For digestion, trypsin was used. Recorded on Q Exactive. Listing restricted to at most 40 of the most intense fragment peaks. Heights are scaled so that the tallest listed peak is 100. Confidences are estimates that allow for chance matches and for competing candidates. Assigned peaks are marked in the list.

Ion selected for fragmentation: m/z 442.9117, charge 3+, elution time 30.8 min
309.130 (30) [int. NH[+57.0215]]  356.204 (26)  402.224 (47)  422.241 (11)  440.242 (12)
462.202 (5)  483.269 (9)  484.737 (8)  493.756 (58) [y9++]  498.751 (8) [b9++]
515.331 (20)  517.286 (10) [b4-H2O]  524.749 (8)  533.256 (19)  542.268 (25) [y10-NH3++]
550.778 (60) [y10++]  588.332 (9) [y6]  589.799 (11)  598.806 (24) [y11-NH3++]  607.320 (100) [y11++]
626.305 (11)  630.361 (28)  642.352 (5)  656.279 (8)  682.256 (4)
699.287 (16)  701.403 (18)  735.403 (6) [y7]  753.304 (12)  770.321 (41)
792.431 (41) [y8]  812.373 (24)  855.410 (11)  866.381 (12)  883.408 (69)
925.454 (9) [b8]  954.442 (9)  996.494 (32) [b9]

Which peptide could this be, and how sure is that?
LLNH[+57.0215]GFADAIAK (probable, 90%)

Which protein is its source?
Triose phosphate/phosphate translocator TPT, chloroplastic (TPT, Q9ZSR7), residues 305 to 316 (shared; other genes: 3).